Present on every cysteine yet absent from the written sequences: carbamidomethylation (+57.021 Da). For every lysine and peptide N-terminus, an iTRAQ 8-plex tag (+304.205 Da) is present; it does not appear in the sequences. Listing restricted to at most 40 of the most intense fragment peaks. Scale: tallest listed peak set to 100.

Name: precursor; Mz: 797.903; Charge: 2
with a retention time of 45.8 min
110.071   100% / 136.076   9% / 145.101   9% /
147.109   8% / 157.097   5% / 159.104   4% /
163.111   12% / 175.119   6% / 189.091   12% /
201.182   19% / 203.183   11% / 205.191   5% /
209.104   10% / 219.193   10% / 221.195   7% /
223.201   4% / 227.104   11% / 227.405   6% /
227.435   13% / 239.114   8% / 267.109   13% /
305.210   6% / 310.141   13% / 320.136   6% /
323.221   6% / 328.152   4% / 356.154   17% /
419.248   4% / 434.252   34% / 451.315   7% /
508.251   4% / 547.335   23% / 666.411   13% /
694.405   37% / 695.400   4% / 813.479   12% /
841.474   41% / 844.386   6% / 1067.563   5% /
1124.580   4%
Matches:
- ELFFPETAHEA	confident
Formula: C67[13C]7H107N16[15N]O22
Calculated monoisotopic mass: 1593.7982 Da
Matched intensity: 62%
Bonds covered: 6 of 10
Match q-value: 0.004
Residues the ladder does not order: P5-E6, T7-A8, H9-A11
Labelled peaks: 110.071: imm(H), 841.474: b4+, 694.405: b3+, 434.252: b1+, 547.335: b2+, 356.154: y3+, 666.411: a3+, 267.109: int(HE), 813.479: a4+, 209.104: int(AH), 239.114: int(HE-CO), 320.136: y6-H2O++, 305.210: whole tag, 1067.563: b6+

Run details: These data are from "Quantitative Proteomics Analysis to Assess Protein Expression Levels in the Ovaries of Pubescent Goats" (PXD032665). The sample originates from Capra hircus. The sample: strain: Anhui white goat; material: ovary; itraq mix: prepubertal and pubertal ovaries. The digesting enzyme was trypsin. Which instrument? Q Exactive HF.